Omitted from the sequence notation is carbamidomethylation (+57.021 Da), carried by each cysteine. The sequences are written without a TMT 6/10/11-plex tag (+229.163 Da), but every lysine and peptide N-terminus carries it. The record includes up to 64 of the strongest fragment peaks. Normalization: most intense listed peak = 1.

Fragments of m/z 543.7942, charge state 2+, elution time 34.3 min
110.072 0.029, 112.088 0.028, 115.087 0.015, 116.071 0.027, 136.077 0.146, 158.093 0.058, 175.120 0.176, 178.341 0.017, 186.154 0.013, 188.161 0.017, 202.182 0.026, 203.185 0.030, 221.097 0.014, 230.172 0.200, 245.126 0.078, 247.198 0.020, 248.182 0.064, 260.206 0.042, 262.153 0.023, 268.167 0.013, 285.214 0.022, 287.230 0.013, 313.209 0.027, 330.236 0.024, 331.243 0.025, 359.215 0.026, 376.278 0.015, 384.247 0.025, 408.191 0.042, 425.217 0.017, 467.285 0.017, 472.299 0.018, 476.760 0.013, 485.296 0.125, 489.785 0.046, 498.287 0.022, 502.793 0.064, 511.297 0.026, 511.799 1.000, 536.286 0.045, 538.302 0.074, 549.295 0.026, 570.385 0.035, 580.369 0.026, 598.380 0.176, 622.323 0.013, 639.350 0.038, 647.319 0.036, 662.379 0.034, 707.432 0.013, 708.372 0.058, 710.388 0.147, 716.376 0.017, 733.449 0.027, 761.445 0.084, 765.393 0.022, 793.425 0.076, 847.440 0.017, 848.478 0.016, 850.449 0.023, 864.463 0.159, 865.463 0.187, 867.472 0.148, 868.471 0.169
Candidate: M(ox)ATLYSR
Estimated confidence: 0.99
Modified residues: oxidation on M1; Intensity explained: 59%; Bonds covered: 6 of 6; Observed mass: 1085.574 Da; Order not fixed by the main ion series: none
Ions assigned: 112.088 is immonium R-NH3, 136.077 is immonium Y, 158.093 is y1-NH3, 175.120 is y1, 230.172 is whole tag, 245.126 is y2-NH3, 262.153 is y2, 384.247 is b2-CH4SO, 408.191 is y3-NH3, 425.217 is y3, 485.296 is b3-CH4SO, 511.799 is precursor-CH4SO^2+, 538.302 is y4, 549.295 is b3, 598.380 is b4-CH4SO, 622.323 is y5-NH3, 639.350 is y5, 662.379 is b4, 710.388 is y6, 761.445 is b5-CH4SO, 848.478 is b6-CH4SO

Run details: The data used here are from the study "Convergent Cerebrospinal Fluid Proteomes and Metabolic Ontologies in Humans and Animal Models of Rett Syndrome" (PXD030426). Species in the dataset: Homo sapiens and Rattus norvegicus. The digesting enzyme was trypsin. Which instrument and fragmentation? Orbitrap Fusion Lumos and HCD.